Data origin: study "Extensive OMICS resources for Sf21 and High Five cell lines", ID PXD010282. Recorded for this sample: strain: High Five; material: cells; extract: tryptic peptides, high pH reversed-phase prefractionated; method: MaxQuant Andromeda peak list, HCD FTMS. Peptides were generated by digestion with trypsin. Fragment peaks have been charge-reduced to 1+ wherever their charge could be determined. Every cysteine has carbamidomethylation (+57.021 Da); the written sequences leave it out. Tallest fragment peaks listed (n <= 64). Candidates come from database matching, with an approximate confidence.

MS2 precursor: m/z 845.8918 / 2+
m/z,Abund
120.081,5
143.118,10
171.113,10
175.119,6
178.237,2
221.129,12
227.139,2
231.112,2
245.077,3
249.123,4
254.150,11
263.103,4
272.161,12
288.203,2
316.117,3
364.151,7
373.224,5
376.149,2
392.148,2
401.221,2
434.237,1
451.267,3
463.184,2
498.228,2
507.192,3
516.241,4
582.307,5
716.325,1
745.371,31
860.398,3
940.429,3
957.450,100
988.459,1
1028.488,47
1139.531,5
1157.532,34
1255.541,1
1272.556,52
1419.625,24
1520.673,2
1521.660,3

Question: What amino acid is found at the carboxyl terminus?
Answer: The residue is arginine (R).

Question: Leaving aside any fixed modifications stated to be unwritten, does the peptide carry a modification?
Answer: None.

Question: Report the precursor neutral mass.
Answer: 1689.769 Da, the result of (m/z minus 1.00728) times 2.

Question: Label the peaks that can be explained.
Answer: y1 +R 175.12, y2 +L 288.20, y3 +Y 451.27, y4 +M 582.31, y5 +Y 745.37, y6 +D 860.40, y7 +P 957.45, y8 +A 1028.49, y9 +E 1157.53, y10 +D 1272.56, y11 +F 1419.63, y12 +T 1520.67, b2 +GL 171.11, b3 +T 272.16, y3-NH3 434.24, y7-NH3 940.43, y10-NH3 1255.54, b3-H2O 254.15, b4-H2O 401.22, b5-H2O 516.24, b7-H2O 716.33, a2 143.12, internal-TF-CO 221.13, internal-TF-H2O 231.11, internal-DE 245.08, internal-TF 249.12, internal-FD 263.10, internal-DEA 316.12, internal-TFD 364.15, internal-PDY 376.15, internal-FDE 392.15, internal-FDEA 463.18, internal-PDYM 507.19, imm. F 120.08

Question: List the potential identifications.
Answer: GLTFDEAPDYMYLR (prob. 0.99)

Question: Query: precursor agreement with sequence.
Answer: Referenced to the computed m/z of 845.8927, the error is -1.1 ppm.

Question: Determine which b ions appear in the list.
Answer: b2 and b3.

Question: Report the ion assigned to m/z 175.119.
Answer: The peak at m/z 175.119 belongs to y1, i.e. the last residue (R), charge 1+.